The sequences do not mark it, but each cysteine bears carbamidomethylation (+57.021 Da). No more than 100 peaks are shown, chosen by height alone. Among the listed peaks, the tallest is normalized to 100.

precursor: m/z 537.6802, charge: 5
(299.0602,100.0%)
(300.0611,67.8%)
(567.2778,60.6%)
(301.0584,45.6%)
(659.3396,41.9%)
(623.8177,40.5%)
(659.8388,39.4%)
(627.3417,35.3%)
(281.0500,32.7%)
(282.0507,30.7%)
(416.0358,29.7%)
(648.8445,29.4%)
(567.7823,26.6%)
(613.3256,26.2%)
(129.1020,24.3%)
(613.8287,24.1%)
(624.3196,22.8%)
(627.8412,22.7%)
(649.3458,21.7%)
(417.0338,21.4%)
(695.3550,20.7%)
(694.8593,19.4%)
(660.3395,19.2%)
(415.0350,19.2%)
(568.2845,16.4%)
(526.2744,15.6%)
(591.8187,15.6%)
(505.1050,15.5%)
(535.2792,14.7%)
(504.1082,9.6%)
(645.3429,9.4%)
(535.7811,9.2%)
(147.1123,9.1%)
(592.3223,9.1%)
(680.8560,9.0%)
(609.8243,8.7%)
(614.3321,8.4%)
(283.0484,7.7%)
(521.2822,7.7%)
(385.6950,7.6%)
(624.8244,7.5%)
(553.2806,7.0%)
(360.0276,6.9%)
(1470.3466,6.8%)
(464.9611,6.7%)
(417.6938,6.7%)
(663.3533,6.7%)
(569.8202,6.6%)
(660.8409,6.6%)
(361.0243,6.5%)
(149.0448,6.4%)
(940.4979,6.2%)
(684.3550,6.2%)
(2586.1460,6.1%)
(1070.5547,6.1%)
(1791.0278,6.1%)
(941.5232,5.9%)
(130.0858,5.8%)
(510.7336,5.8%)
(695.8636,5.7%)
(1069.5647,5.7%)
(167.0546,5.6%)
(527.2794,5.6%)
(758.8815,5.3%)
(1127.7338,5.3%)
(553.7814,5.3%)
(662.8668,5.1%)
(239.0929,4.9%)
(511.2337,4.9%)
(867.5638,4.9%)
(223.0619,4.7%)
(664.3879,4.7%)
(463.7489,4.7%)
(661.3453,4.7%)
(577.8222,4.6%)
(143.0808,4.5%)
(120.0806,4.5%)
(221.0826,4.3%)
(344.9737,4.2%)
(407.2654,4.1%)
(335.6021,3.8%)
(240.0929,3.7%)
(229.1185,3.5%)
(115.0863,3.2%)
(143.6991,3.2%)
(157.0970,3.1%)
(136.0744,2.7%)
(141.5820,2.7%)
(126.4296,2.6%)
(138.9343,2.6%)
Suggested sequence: GRM(ox)ESTRWLLAAAGVEFEEKFIK
Confidence in the match: near certain, 99%
Close rivals: none close
Mods: oxidation on M3 | Monoisotopic mass: 2683.3792 Da | Precursor mass error: -5.4 ppm | Matched intensity: 45% | Backbone bonds with an ion: 13 of 22 | Species: Homo sapiens | Residues whose order the peaks leave open: G1-R7, F17-E18, E19-K20, F21-I22
Fragment annotation: y1 = 147.1123, y3 = 407.2654, y5 = 664.3879, y7 = 940.4979, y8 = 1069.5647, y8^2 = 535.2792, y10^2 = 613.3256, y11^2 = 648.8445, y12^2 = 684.3550, b7^2 = 417.6938, b8^2 = 510.7336, b9^2 = 567.2778, b10^2 = 623.8177, b11^2 = 659.3396, b12^2 = 694.8593, b14^2 = 758.8815, y1-H2O = 129.1020, y1-NH3 = 130.0858, y8-H2O^2 = 526.2744, F immonium = 120.0806, b8^2 isotope = 511.2337, y8^2 isotope = 535.7811, b9^2 isotope = 567.7823, b9^2 2nd isotope = 568.2845, y10^2 isotope = 613.8287, y10^2 2nd isotope = 614.3321, b10^2 isotope = 624.3196, b10^2 2nd isotope = 624.8244, y11^2 isotope = 649.3458, b11^2 isotope = 659.8388, b11^2 2nd isotope = 660.3395, b11^2 3rd isotope = 660.8409, b12^2 isotope = 695.3550

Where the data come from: Species: Homo sapiens. Protease for the digest: trypsin. Which fragmentation method? HCD.